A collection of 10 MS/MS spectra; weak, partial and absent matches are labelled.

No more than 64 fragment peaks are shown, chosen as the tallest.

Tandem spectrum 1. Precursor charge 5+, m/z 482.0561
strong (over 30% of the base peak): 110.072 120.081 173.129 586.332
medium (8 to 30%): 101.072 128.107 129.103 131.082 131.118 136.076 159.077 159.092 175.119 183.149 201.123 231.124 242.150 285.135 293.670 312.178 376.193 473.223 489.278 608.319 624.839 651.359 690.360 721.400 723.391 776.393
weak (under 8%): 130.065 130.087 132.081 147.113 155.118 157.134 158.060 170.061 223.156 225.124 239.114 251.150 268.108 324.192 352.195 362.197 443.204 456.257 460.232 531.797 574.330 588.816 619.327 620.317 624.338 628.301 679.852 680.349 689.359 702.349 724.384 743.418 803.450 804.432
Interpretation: TVTVFHDKEHFNVKHPLSNR with an M+1 precursor [85%]
Chemical formula: C108H165N33O30; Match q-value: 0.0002; Protein: Eukaryotic translation initiation factor 4E (NCU02076, Q7SEY8); Residues whose order the peaks leave open: T1-V2, T3-K14, S18-N19
Fragment ions: 173.129 a2; 110.072 imm(H); 586.332 y5; 120.081 imm(F); 175.119 y1; 201.123 b2; 293.670 y5^2; 489.278 y4; 285.135 internal FH; 723.391 y6; 376.193 y3; 362.197 y6^2

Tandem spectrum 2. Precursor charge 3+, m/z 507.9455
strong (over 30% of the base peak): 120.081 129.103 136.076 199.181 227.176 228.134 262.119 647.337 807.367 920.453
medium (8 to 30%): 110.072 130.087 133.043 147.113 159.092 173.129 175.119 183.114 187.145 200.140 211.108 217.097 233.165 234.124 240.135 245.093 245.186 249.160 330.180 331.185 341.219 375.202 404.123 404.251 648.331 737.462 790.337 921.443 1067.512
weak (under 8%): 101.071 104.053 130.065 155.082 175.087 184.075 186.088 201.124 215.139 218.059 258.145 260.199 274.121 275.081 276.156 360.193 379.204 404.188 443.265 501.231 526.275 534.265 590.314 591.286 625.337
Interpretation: ILLNFLC[Carbamidomethyl]GGEKEK with an M+1 precursor [99%]
Chemical formula: C68H113N17O20S; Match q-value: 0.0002; Protein: ATP-dependent RNA helicase rok1 (drh-16, Q7SFC8); Residues whose order the peaks leave open: G9-E10
Fragment ions: 120.081 imm(F); 199.181 a2; 807.367 y7; 129.103 y1-18; 227.176 b2; 920.453 y8; 647.337 y6; 375.202 internal LNF; 147.113 y1; 404.251 y3; 133.043 imm(C(cam)); 341.219 internal LLN; 130.087 y1-17; 404.123 internal C[Carbamidomethyl]GGE; 1067.512 y9; 790.337 y7-17; 258.145 y2-18; 404.188 y7^2; 276.156 y2; 590.314 y5; 591.286 y10^2; 275.081 internal C[Carbamidomethyl]GG; 534.265 y9^2

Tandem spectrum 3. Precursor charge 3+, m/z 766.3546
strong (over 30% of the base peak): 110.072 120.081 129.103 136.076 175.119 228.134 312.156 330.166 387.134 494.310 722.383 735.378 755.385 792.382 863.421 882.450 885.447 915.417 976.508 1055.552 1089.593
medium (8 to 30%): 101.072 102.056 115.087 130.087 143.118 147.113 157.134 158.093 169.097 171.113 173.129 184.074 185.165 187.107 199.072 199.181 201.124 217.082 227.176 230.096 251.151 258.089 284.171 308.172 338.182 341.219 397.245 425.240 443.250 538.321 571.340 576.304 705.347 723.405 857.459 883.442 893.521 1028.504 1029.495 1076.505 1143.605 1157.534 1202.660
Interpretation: LHGLGQEFPC[Carbamidomethyl]EIC[Carbamidomethyl]GNFVYR with an M+1 precursor [99%]
Chemical formula: C102H150N28O29S2; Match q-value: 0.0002; Protein: Splicing factor 3a subunit 3 (NCU01235, Q1K820); Residues whose order the peaks leave open: L1-H2, L4-E7, P9-C10, G14-V17
Fragment ions: 136.076 imm(Y); 120.081 imm(F); 915.417 y7; 110.072 imm(H); 175.119 y1; 755.385 y6; 228.134 internal GLG; 882.450 b8; 387.134 internal PC[Carbamidomethyl]E; 735.378 b7; 1028.504 y8; 101.072 imm(Q); 251.151 b2; 338.182 y2; 102.056 imm(E); 308.172 b3; 1157.534 y9; 158.093 y1-17

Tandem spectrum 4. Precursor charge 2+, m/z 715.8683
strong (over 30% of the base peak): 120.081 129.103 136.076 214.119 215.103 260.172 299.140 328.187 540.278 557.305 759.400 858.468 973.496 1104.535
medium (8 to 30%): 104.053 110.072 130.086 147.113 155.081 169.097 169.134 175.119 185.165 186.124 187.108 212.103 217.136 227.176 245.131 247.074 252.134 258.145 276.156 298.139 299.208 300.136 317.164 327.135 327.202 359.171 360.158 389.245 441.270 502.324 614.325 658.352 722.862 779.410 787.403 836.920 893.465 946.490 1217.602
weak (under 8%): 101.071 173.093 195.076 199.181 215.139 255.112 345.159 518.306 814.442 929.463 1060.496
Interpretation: GGVIMDVTTPAE[Methyl]AR [55%]
Fragment ions: 214.119 b3; 759.400 y7; 973.496 y9; 1104.535 y10; 858.468 y8; 557.305 y5; 540.278 y5-17; 658.352 y6; 175.119 y1; 299.208 a4; 360.158 internal IMD; 327.202 b4; 186.124 a3; 104.053 imm(M)

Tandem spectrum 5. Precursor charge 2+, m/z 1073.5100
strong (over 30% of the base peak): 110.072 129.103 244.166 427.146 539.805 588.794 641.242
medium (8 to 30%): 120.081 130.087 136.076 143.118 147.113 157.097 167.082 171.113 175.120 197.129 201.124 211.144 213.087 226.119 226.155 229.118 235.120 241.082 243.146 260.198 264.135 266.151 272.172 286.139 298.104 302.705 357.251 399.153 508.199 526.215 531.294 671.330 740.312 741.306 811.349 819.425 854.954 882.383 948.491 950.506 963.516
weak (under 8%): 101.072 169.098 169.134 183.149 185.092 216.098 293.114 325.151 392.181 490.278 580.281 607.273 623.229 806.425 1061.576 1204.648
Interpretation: EVYSSPGS[Phospho]PVINSGLSPFAR with an M+2 precursor [35%]; or EVYSS[Phospho]PGSPVINSGLSPFAR with an M+2 precursor [10%]
The fragments leave the site open.
Fragment ions (top candidate): 136.076 imm(Y); 175.120 y1; 120.081 imm(F); 531.294 y10^2; 229.118 b2; 201.124 a2; 948.491 y9; 392.181 b3; 1061.576 y10; 490.278 y4

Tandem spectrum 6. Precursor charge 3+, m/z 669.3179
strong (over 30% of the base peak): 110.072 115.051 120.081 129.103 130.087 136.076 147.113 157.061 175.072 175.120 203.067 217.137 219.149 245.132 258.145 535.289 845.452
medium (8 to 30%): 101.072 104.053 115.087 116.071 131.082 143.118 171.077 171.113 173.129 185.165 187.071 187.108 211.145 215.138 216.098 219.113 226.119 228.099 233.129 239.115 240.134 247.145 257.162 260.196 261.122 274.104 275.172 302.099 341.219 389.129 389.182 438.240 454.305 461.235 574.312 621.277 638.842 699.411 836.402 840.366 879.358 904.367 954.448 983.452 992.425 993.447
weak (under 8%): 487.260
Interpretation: SDADVFASEHTPNVPYQK with an M+1 precursor [90%]
Chemical formula: C88H129N23O31; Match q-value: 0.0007; Protein: Ubiquitin carboxyl-terminal hydrolase (NCU05777, Q7S5R6); Residues whose order the peaks leave open: S1-D2, V5-T11, P12-V14
Fragment ions: 136.076 imm(Y); 535.289 y4; 120.081 imm(F); 203.067 b2; 219.149 internal VF-28; 129.103 y1-18; 175.072 a2; 110.072 imm(H); 147.113 y1; 258.145 y2-17; 845.452 y7; 130.087 y1-17; 101.072 imm(Q); 389.182 internal PYQ; 247.145 internal VF; 389.129 b4; 187.071 internal DA; 274.104 b3; 275.172 y2; 257.162 y2-18; 233.129 internal PY-28; 239.115 internal HT; 302.099 internal DAD; 261.122 internal PY; 438.240 y3; 904.367 b9-18; 219.113 internal FA

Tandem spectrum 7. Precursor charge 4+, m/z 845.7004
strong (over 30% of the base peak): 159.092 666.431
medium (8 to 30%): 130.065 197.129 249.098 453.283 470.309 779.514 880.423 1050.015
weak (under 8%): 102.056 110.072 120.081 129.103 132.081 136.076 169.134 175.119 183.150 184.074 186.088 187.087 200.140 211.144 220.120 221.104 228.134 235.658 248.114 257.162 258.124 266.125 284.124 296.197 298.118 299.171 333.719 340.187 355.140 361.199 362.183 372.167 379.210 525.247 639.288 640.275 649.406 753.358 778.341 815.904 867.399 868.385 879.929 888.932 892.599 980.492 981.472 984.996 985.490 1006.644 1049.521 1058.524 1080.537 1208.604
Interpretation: QHLYDLDIVQLHGDEPLEWANLIPVPVVR with an M+1 precursor [90%]
Chemical formula: C156H240N40O44; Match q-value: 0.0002; Protein: Multifunctional tryptophan biosynthesis protein (trp-1, P00908); Residues whose order the peaks leave open: Q1-H2, Y4-E15, P16-E18, W19-A20, P24-V25, P26-V28
Fragment ions: 666.431 y6; 159.092 imm(W); 779.514 y7; 249.098 b2-17; 470.309 y4; 1050.015 b18-17^2; 880.423 b15-17^2; 453.283 y4-17; 197.129 internal PV; 362.183 b3-17; 175.119 y1; 266.125 b2; 640.275 b5-17; 169.134 internal PV-28; 1006.644 y9; 1058.524 b18^2; 379.210 b3; 868.385 b7-17; 110.072 imm(H); 879.929 b15-18^2; 1049.521 b18-18^2; 248.114 b2-18; 888.932 b15^2; 340.187 internal EPL; 296.197 internal VPV; 892.599 y8; 985.490 b17-17^2; 372.167 internal WAN; 228.134 internal VQ; 186.088 internal AN; 200.140 internal VQ-28; 257.162 y2-17; 981.472 b8-17; 211.144 internal PL; 258.124 internal WA; 639.288 b5-18; 984.996 b17-18^2; 136.076 imm(Y); 815.904 b14-17^2; 649.406 y6-17; 102.056 imm(E); 867.399 b7-18; 183.150 internal PL-28; 361.199 b3-18; 333.719 y6^2; 1080.537 b9-17; 753.358 b6-17; 525.247 b4-17; 235.658 y4^2; 980.492 b8-18; 1208.604 b10-17; 299.171 internal ANL

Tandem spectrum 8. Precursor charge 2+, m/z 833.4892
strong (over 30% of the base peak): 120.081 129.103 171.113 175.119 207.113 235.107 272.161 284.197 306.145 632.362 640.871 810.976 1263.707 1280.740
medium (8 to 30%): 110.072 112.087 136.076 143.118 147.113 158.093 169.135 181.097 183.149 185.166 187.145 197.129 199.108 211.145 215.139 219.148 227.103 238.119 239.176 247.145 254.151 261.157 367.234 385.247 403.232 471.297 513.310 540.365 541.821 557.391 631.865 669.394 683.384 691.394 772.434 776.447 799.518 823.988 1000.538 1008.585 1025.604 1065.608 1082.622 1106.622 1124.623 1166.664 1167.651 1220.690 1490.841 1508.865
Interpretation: LGLTPTGPELELIRR with an M+1 precursor [99%]
Chemical formula: C74H129N21O22; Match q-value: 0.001; Protein: Phosphotransferase (emp-1, V5IP98); Residues whose order the peaks leave open: P5-T6, P8-E9, L10-E11, L12-R14
Fragment ions: 175.119 y1; 640.871 y11^2; 171.113 b2; 1263.707 y11-17; 272.161 internal GLT; 284.197 b3; 1280.740 y11; 632.362 y11-17^2; 1065.608 y9-17; 215.139 internal LT; 199.108 internal TP; 823.988 p-18^2; 691.394 y12^2; 254.151 internal GLT-18; 385.247 b4; 143.118 a2; 541.821 y9^2; 513.310 y8^2; 181.097 internal TP-18; 1166.664 y10-17; 367.234 b4-18; 557.391 y4; 799.518 y6; 1008.585 y8-17; 631.865 y11-18^2; 227.103 internal PE; 112.087 imm(R-17); 197.129 internal LT-18; 1082.622 y9; 540.365 y4-17; 187.145 internal LT-28; 158.093 y1-17; 776.447 y14^2; 1025.604 y8

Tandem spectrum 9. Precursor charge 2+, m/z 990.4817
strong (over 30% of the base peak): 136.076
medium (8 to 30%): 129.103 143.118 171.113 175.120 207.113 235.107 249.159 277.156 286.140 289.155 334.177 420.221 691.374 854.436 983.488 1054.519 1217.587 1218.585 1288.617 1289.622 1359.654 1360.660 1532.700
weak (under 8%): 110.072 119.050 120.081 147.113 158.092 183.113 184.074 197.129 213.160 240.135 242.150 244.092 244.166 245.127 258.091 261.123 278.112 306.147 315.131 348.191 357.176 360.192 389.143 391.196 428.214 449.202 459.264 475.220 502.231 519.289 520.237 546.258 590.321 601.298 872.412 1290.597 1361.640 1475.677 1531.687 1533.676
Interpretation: VAYLGDAAYAEYTAVSASR with an M+2 precursor [99%]
Chemical formula: C88H132N22O30; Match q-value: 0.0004; Protein: Probable quinone oxidoreductase (NCU04443, Q7RZ31); Residues whose order the peaks leave open: V1-A2, L4-D6, S16-S18
Fragment ions: 136.076 imm(Y); 334.177 b3; 1054.519 y10; 1218.585 y11 iso1; 171.113 b2; 1217.587 y11; 854.436 y8; 249.159 internal YL-28; 1289.622 y12 iso1; 175.120 y1; 1288.617 y12; 420.221 y4; 983.488 y9; 286.140 internal LGD; 1360.660 y13 iso1; 207.113 internal AY-28; 235.107 internal AY; 143.118 a2; 277.156 internal YL; 1359.654 y13; 691.374 y7; 315.131 internal GDAA; 590.321 y6; 244.092 internal GDA; 449.202 internal YLGD; 519.289 y5; 357.176 internal LGDA; 245.127 y2-17; 348.191 internal AYL; 158.092 y1-17; 306.147 internal AAY; 601.298 b6-18

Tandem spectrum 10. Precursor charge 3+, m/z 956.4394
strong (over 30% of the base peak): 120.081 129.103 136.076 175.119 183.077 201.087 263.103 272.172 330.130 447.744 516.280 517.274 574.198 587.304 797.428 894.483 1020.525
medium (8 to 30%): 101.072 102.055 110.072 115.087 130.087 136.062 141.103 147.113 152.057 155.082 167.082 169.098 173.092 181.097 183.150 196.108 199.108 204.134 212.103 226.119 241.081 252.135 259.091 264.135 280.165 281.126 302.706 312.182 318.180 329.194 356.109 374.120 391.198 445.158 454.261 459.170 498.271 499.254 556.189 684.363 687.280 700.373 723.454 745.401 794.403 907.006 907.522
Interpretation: FDTPGPLSENVLS[Phospho]PNVGS[Phospho]PPLGSNGPR with an M+2 precursor [45%]; or FDT[Phospho]PGPLSENVLSPNVGS[Phospho]PPLGSNGPR with an M+2 precursor [25%]; or FDTPGPLS[Phospho]ENVLSPNVGS[Phospho]PPLGSNGPR with an M+2 precursor [5%]
The fragments leave the site open.
Fragment ions (top candidate): 120.081 imm(F); 894.483 y9; 797.428 y8; 263.103 b2; 1020.525 y11-98; 175.119 y1; 272.172 y2; 447.744 y9^2; 102.055 imm(E); 700.373 y7; 329.194 y3; 252.135 internal PGP

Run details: The biological material was derived from Neurospora crassa. The protease used was trypsin. Source instrument: Q Exactive.